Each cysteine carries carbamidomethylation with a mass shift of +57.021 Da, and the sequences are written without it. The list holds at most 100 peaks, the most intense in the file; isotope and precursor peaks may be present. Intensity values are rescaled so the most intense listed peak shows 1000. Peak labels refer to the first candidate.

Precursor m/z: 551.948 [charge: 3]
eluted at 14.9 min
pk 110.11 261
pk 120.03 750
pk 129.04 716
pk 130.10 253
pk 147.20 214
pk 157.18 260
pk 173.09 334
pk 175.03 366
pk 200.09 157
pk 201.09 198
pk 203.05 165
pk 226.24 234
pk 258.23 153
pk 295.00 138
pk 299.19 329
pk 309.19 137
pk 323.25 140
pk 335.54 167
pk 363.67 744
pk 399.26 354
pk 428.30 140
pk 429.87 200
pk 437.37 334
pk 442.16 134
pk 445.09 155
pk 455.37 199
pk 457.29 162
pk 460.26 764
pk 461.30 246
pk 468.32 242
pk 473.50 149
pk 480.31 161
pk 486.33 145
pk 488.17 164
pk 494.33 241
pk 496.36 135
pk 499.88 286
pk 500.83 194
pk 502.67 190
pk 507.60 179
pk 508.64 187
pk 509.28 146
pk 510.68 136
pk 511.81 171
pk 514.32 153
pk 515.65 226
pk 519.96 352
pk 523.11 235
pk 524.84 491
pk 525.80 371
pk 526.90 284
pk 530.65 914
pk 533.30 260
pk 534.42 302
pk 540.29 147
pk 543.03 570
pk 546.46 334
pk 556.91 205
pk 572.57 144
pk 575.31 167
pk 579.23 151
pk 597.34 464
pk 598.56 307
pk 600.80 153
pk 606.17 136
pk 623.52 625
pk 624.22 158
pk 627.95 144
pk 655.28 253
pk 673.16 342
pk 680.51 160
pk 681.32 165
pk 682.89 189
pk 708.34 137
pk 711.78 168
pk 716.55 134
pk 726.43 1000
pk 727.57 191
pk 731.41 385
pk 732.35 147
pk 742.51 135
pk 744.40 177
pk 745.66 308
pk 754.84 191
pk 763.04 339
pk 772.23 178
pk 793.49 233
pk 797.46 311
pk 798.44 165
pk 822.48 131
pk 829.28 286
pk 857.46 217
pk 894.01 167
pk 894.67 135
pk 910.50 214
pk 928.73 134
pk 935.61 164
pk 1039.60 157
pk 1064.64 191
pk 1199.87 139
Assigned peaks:
y1+ 147.20
y4+ 460.26
y5+ 597.34
y6+ 744.40
y7+ 857.46
b2+ 226.24
b4+ 455.37
b7+ 726.43
b7++ 363.67
b8+ 797.46
b8++ 399.26
b9+ 910.50
y2-H2O+ 258.23
b3-H2O+ 309.19
b10-H2O+ 1039.60
a3+ or y5++ 299.19
b5-NH3+ or y14+++ 509.28
Imm-H 110.11
y4+ isotope 461.30
b7+ isotope 727.57
b8+ isotope 798.44
Best hit: KPTQAEAALM(ox)HPSEK
How sure: 99%
Runners-up: none
Molecular formula: C70H116N20O24S | Explained intensity: 26% | Bonds covered: 8 of 14 | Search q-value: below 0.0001 | Protein match: Clathrin heavy chain (TGME49_290950, S8G8J0) | Residues: 75-89 | Species: Toxoplasma gondii | Measured neutral mass: 1652.822 Da

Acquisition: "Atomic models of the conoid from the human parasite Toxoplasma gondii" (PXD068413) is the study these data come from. The specimen is from Toxoplasma gondii. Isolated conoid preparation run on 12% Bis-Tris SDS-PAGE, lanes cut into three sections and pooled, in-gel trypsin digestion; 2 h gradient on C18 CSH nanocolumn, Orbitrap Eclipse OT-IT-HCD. Digested with trypsin. MS used: Orbitrap Eclipse. The fragment scans are low resolution (about ±0.5 m/z).